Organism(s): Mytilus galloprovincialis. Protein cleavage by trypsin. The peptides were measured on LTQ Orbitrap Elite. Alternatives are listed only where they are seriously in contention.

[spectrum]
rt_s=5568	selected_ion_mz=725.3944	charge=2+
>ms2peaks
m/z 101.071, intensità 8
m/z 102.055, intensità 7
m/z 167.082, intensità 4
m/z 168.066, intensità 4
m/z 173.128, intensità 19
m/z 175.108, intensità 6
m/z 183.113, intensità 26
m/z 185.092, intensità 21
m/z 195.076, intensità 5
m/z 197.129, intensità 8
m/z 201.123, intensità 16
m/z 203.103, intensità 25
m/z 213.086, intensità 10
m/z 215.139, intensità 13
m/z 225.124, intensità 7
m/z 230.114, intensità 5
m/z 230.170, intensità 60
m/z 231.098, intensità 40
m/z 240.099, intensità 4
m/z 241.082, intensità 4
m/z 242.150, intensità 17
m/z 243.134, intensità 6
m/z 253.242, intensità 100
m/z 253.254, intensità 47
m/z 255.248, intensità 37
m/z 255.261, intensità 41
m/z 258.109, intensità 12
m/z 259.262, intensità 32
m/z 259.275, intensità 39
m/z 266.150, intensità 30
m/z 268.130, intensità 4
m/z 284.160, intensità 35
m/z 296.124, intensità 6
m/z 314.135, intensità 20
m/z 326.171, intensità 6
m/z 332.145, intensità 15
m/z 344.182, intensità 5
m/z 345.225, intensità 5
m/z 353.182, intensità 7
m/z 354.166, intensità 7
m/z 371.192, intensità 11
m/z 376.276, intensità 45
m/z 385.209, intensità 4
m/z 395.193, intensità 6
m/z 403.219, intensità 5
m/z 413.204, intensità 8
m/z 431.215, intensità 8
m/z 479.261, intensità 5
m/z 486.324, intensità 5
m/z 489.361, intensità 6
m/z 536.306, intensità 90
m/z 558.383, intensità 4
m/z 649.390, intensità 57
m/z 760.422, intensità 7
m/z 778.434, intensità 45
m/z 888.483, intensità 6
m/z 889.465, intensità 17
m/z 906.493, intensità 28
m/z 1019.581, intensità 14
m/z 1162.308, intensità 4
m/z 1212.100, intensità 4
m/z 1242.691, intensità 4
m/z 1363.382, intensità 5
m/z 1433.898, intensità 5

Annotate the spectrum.
- 101.071: Q immonium
- 102.055: E immonium
- 173.128: a2
- 183.113: b2-H2O
- 201.123: b2
- 230.170: intact tag
- 284.160: b3-H2O
- 314.135: internal TTE-H2O
- 326.171: internal TEL-H2O
- 332.145: internal TTE
- 344.182: internal TEL
- 353.182: internal ELQ-H2O
- 371.192: internal ELQ
- 376.276: y1
- 403.219: a4
- 413.204: b4-H2O
- 431.215: b4
- 536.306: y2
- 649.390: y3
- 760.422: y4-H2O
- 778.434: y4
- 888.483: y5-H2O
- 889.465: y5-NH3
- 906.493: y5
- 1019.581: y6

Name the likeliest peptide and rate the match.
* VTTELQEIC[Carbamidomethyl]K[TMT6plex]	firm, 99%

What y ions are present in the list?
y1, y2, y3, y4, y5 and y6.

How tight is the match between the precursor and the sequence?
Expected m/z 725.3947; deviation -0.4 ppm.

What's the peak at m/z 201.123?
The annotation at m/z 201.123 is b2, which stands for the first 2 residues (VT), charge 1+.

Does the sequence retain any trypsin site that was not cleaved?
It has none.